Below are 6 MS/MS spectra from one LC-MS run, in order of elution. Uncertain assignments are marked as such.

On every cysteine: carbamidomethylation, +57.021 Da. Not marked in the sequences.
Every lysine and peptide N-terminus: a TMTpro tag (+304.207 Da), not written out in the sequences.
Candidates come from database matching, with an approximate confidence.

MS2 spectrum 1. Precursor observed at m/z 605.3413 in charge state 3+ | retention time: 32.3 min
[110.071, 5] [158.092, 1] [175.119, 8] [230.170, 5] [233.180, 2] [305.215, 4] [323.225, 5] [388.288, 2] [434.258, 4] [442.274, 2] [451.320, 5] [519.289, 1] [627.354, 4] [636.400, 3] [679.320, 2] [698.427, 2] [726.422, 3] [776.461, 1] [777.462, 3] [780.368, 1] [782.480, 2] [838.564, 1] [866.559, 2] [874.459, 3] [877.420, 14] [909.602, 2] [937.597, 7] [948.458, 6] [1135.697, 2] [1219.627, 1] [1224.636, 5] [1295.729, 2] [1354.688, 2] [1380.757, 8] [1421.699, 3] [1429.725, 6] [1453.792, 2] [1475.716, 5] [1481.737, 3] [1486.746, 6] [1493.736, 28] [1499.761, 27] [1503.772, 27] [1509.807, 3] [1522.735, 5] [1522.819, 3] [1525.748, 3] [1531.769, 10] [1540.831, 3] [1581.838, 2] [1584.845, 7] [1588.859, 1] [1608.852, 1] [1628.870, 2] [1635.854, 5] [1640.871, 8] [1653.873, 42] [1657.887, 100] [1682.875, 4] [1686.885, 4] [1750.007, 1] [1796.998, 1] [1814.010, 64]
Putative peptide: EKAPTCSASVR
ID confidence: fairly confident
Modifications: only the fixed ones; Molecular formula: C64[13C]14H134N18[15N]4O24S; Precursor error: +0.4 ppm
Peak labels:
[110.071, 5][unknown] [158.092, 1][y1-NH3] [175.119, 8][y1] [230.170, 5][unknown] [233.180, 2][unknown] [305.215, 4][tag ion] [323.225, 5][unknown] [388.288, 2][unknown] [434.258, 4][b1] [442.274, 2][unknown] [451.320, 5][unknown] [519.289, 1][y5] [627.354, 4][unknown] [636.400, 3][unknown] [679.320, 2][y6] [698.427, 2][unknown] [726.422, 3][unknown] [776.461, 1][unknown] [777.462, 3][unknown] [780.368, 1][y7] [782.480, 2][unknown] [838.564, 1][a2] [866.559, 2][b2] [874.459, 3][unknown] [877.420, 14][y8] [909.602, 2][a3] [937.597, 7][b3] [948.458, 6][y9] [1135.697, 2][b5] [1219.627, 1][unknown] [1224.636, 5][unknown] [1295.729, 2][b6] [1354.688, 2][unknown] [1380.757, 8][y10] [1421.699, 3][unknown] [1429.725, 6][unknown] [1453.792, 2][b8] [1475.716, 5][unknown] [1481.737, 3][unknown] [1486.746, 6][unknown] [1493.736, 28][unknown] [1499.761, 27][unknown] [1503.772, 27][unknown] [1509.807, 3][unknown] [1522.735, 5][unknown] [1522.819, 3][b9-H2O] [1525.748, 3][unknown] [1531.769, 10][unknown] [1540.831, 3][b9] [1581.838, 2][unknown] [1584.845, 7][unknown] [1588.859, 1][unknown] [1608.852, 1][unknown] [1628.870, 2][unknown] [1635.854, 5][unknown] [1640.871, 8][unknown] [1653.873, 42][unknown] [1657.887, 100][unknown] [1682.875, 4][unknown] [1686.885, 4][unknown] [1750.007, 1][unknown] [1796.998, 1][unknown] [1814.010, 64][p]

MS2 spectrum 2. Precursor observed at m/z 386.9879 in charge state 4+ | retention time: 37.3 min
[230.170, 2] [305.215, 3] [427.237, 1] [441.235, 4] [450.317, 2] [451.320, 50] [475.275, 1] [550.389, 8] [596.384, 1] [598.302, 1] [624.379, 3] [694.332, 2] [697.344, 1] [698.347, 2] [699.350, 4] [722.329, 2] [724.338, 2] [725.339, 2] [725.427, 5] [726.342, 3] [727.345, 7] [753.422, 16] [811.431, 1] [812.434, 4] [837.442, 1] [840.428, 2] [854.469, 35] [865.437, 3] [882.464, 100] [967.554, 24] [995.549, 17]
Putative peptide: RYEEIVK
ID confidence: fairly confident
Modifications: only the fixed ones; Molecular formula: C58[13C]14H119N13[15N]4O19; Precursor error: +0.4 ppm
Peak labels:
[230.170, 2][unknown] [305.215, 3][tag ion] [427.237, 1][unknown] [441.235, 4][unknown] [450.317, 2][unknown] [451.320, 50][y1] [475.275, 1][unknown] [550.389, 8][y2] [596.384, 1][a2] [598.302, 1][unknown] [624.379, 3][b2] [694.332, 2][unknown] [697.344, 1][unknown] [698.347, 2][unknown] [699.350, 4][unknown] [722.329, 2][unknown] [724.338, 2][unknown] [725.339, 2][unknown] [725.427, 5][a3] [726.342, 3][unknown] [727.345, 7][unknown] [753.422, 16][b3] [811.431, 1][unknown] [812.434, 4][unknown] [837.442, 1][unknown] [840.428, 2][unknown] [854.469, 35][a4] [865.437, 3][b4-NH3] [882.464, 100][b4] [967.554, 24][a5] [995.549, 17][b5]

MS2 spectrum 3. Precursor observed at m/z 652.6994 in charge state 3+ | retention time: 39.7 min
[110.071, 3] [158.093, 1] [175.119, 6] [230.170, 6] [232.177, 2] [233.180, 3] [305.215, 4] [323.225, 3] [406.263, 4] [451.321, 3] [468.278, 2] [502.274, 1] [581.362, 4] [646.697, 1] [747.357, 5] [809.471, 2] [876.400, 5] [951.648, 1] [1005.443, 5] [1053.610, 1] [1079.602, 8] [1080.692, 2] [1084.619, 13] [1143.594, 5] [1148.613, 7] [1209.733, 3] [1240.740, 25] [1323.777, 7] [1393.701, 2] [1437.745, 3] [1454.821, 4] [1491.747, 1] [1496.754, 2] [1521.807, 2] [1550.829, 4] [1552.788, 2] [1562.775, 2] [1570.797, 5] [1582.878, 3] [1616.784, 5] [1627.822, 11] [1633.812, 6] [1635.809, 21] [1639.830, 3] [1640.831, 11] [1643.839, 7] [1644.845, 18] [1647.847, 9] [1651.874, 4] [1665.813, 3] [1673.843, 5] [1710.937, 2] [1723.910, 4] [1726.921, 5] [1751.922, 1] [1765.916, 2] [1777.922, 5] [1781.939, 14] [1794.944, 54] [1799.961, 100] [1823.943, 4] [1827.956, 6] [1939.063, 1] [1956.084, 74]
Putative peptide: TLKEENMQQAR
ID confidence: fairly confident
Modifications: only the fixed ones; Molecular formula: C70[13C]14H144N20[15N]4O26S; Precursor error: +0.4 ppm
Peak labels:
[110.071, 3][unknown] [158.093, 1][y1-NH3] [175.119, 6][y1] [230.170, 6][unknown] [232.177, 2][unknown] [233.180, 3][unknown] [305.215, 4][tag ion] [323.225, 3][unknown] [406.263, 4][b1] [451.321, 3][unknown] [468.278, 2][unknown] [502.274, 1][y4] [581.362, 4][unknown] [646.697, 1][p-H2O^3+] [747.357, 5][y6] [809.471, 2][unknown] [876.400, 5][y7] [951.648, 1][b3] [1005.443, 5][y8] [1053.610, 1][unknown] [1079.602, 8][unknown] [1080.692, 2][b4] [1084.619, 13][unknown] [1143.594, 5][unknown] [1148.613, 7][unknown] [1209.733, 3][b5] [1240.740, 25][unknown] [1323.777, 7][b6] [1393.701, 2][unknown] [1437.745, 3][y9] [1454.821, 4][b7] [1491.747, 1][unknown] [1496.754, 2][unknown] [1521.807, 2][unknown] [1550.829, 4][y10] [1552.788, 2][unknown] [1562.775, 2][unknown] [1570.797, 5][unknown] [1582.878, 3][b8] [1616.784, 5][unknown] [1627.822, 11][unknown] [1633.812, 6][unknown] [1635.809, 21][unknown] [1639.830, 3][unknown] [1640.831, 11][unknown] [1643.839, 7][unknown] [1644.845, 18][unknown] [1647.847, 9][unknown] [1651.874, 4][unknown] [1665.813, 3][unknown] [1673.843, 5][unknown] [1710.937, 2][b9] [1723.910, 4][unknown] [1726.921, 5][unknown] [1751.922, 1][unknown] [1765.916, 2][unknown] [1777.922, 5][unknown] [1781.939, 14][unknown] [1794.944, 54][unknown] [1799.961, 100][unknown] [1823.943, 4][unknown] [1827.956, 6][unknown] [1939.063, 1][unknown] [1956.084, 74][p]

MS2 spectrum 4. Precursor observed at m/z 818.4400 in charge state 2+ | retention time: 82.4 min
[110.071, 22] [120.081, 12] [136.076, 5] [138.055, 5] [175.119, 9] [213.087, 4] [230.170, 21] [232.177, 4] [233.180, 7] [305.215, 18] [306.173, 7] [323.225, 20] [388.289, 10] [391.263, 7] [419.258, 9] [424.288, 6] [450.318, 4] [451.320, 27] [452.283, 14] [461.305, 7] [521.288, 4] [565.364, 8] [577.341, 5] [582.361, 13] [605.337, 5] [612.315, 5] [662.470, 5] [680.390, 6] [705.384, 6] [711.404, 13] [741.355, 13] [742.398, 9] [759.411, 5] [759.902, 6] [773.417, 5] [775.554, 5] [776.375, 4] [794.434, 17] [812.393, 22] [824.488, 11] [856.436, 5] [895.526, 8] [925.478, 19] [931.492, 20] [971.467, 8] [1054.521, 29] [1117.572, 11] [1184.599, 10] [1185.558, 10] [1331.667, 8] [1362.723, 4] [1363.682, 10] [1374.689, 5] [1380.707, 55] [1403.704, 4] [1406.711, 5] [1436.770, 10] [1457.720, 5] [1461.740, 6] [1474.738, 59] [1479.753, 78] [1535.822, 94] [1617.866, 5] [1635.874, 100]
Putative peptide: FCEALEMK
ID confidence: confident
Modifications: only the fixed ones; Molecular formula: C60[13C]14H120N12[15N]4O20S2; Precursor error: -0.2 ppm
Peak labels:
[110.071, 22][unknown] [120.081, 12][imm F] [136.076, 5][unknown] [138.055, 5][unknown] [175.119, 9][unknown] [213.087, 4][unknown] [230.170, 21][unknown] [232.177, 4][unknown] [233.180, 7][unknown] [305.215, 18][tag ion] [306.173, 7][unknown] [323.225, 20][unknown] [388.289, 10][unknown] [391.263, 7][unknown] [419.258, 9][unknown] [424.288, 6][a1] [450.318, 4][unknown] [451.320, 27][y1] [452.283, 14][b1] [461.305, 7][unknown] [521.288, 4][unknown] [565.364, 8][unknown] [577.341, 5][unknown] [582.361, 13][y2] [605.337, 5][unknown] [612.315, 5][b2] [662.470, 5][unknown] [680.390, 6][unknown] [705.384, 6][unknown] [711.404, 13][y3] [741.355, 13][b3] [742.398, 9][unknown] [759.411, 5][unknown] [759.902, 6][unknown] [773.417, 5][unknown] [775.554, 5][unknown] [776.375, 4][unknown] [794.434, 17][unknown] [812.393, 22][b4] [824.488, 11][y4] [856.436, 5][unknown] [895.526, 8][y5] [925.478, 19][b5] [931.492, 20][unknown] [971.467, 8][unknown] [1054.521, 29][b6] [1117.572, 11][unknown] [1184.599, 10][y7] [1185.558, 10][b7] [1331.667, 8][unknown] [1362.723, 4][unknown] [1363.682, 10][unknown] [1374.689, 5][unknown] [1380.707, 55][unknown] [1403.704, 4][unknown] [1406.711, 5][unknown] [1436.770, 10][unknown] [1457.720, 5][unknown] [1461.740, 6][unknown] [1474.738, 59][unknown] [1479.753, 78][unknown] [1535.822, 94][unknown] [1617.866, 5][unknown] [1635.874, 100][p]

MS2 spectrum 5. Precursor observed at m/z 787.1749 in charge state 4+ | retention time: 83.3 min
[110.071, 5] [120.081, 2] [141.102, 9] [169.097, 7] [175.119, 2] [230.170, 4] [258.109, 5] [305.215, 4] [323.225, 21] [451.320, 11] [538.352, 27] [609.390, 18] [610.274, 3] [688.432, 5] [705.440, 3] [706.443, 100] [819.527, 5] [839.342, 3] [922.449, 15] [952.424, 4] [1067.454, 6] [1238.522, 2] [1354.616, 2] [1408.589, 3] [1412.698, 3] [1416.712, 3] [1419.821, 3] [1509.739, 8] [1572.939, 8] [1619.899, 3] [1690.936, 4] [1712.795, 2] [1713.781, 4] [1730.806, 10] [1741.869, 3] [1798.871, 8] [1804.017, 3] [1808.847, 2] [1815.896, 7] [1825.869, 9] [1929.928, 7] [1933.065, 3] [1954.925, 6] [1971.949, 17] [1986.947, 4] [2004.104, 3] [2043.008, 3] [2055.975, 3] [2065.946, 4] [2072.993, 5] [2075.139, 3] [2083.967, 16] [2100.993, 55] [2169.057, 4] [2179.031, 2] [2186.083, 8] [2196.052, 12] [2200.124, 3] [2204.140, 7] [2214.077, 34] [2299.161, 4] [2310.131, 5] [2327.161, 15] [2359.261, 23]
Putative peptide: NGPGFHNDIDGNSTIQELLIPASK
ID confidence: fairly confident
Modifications: only the fixed ones; Molecular formula: C126[13C]14H223N33[15N]4O44; Precursor error: +0.1 ppm
Peak labels:
[110.071, 5][imm H] [120.081, 2][imm F] [141.102, 9][internal-PA-CO] [169.097, 7][internal-PA] [175.119, 2][unknown] [230.170, 4][unknown] [258.109, 5][internal-QE] [305.215, 4][tag ion] [323.225, 21][unknown] [451.320, 11][y1] [538.352, 27][y2] [609.390, 18][y3] [610.274, 3][unknown] [688.432, 5][y4-H2O] [705.440, 3][unknown] [706.443, 100][y4] [819.527, 5][y5] [839.342, 3][unknown] [922.449, 15][b15^2+] [952.424, 4][unknown] [1067.454, 6][unknown] [1238.522, 2][unknown] [1354.616, 2][unknown] [1408.589, 3][unknown] [1412.698, 3][unknown] [1416.712, 3][unknown] [1419.821, 3][unknown] [1509.739, 8][unknown] [1572.939, 8][unknown] [1619.899, 3][unknown] [1690.936, 4][unknown] [1712.795, 2][b14-H2O] [1713.781, 4][b14-NH3] [1730.806, 10][b14] [1741.869, 3][unknown] [1798.871, 8][unknown] [1804.017, 3][unknown] [1808.847, 2][unknown] [1815.896, 7][unknown] [1825.869, 9][b15-H2O] [1929.928, 7][unknown] [1933.065, 3][unknown] [1954.925, 6][b16-NH3] [1971.949, 17][b16] [1986.947, 4][unknown] [2004.104, 3][unknown] [2043.008, 3][unknown] [2055.975, 3][unknown] [2065.946, 4][unknown] [2072.993, 5][a17] [2075.139, 3][unknown] [2083.967, 16][b17-NH3] [2100.993, 55][b17] [2169.057, 4][unknown] [2179.031, 2][unknown] [2186.083, 8][a18] [2196.052, 12][b18-H2O] [2200.124, 3][unknown] [2204.140, 7][unknown] [2214.077, 34][b18] [2299.161, 4][a19] [2310.131, 5][b19-NH3] [2327.161, 15][b19] [2359.261, 23][unknown]

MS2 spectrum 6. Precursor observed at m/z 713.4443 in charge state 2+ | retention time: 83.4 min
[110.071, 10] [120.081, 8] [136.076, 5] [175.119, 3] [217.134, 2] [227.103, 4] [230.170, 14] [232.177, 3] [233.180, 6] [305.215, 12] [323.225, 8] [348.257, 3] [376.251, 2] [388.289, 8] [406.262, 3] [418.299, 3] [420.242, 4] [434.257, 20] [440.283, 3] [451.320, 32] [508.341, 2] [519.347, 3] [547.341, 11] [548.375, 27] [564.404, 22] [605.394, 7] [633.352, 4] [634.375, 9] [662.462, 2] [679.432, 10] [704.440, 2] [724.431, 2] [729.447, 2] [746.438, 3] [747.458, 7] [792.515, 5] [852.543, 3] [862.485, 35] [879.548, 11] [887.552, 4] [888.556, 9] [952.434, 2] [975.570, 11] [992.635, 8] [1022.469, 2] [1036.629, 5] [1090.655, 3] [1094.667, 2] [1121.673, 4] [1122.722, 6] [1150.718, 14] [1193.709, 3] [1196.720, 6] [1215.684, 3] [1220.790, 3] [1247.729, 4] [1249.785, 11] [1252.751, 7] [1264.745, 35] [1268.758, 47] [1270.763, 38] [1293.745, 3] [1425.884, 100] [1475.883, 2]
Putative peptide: ELSLDLK
ID confidence: leaning
Could also be: EISLDLK [doubtful]
Peak labels for the first candidate:
[110.071, 10][unknown] [120.081, 8][unknown] [136.076, 5][unknown] [175.119, 3][unknown] [217.134, 2][unknown] [227.103, 4][unknown] [230.170, 14][unknown] [232.177, 3][unknown] [233.180, 6][unknown] [305.215, 12][tag ion] [323.225, 8][unknown] [348.257, 3][unknown] [376.251, 2][unknown] [388.289, 8][unknown] [406.262, 3][a1] [418.299, 3][unknown] [420.242, 4][unknown] [434.257, 20][b1] [440.283, 3][unknown] [451.320, 32][y1] [508.341, 2][unknown] [519.347, 3][a2] [547.341, 11][b2] [548.375, 27][unknown] [564.404, 22][y2] [605.394, 7][unknown] [633.352, 4][unknown] [634.375, 9][b3] [662.462, 2][unknown] [679.432, 10][y3] [704.440, 2][p-H2O^2+] [724.431, 2][unknown] [729.447, 2][b4-H2O] [746.438, 3][unknown] [747.458, 7][b4] [792.515, 5][y4] [852.543, 3][unknown] [862.485, 35][b5] [879.548, 11][y5] [887.552, 4][unknown] [888.556, 9][unknown] [952.434, 2][unknown] [975.570, 11][b6] [992.635, 8][y6] [1022.469, 2][unknown] [1036.629, 5][unknown] [1090.655, 3][unknown] [1094.667, 2][unknown] [1121.673, 4][unknown] [1122.722, 6][unknown] [1150.718, 14][unknown] [1193.709, 3][unknown] [1196.720, 6][unknown] [1215.684, 3][unknown] [1220.790, 3][unknown] [1247.729, 4][unknown] [1249.785, 11][unknown] [1252.751, 7][unknown] [1264.745, 35][unknown] [1268.758, 47][unknown] [1270.763, 38][unknown] [1293.745, 3][unknown] [1425.884, 100][p] [1475.883, 2][unknown]

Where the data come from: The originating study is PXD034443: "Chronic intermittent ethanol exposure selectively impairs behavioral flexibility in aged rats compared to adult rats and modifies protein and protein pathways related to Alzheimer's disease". Organism(s): Rattus norvegicus. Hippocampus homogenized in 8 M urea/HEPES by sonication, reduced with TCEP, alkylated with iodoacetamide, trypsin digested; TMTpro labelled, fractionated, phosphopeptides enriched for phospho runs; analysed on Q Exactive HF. Enzyme: trypsin. The peptides were measured on Q Exactive HF.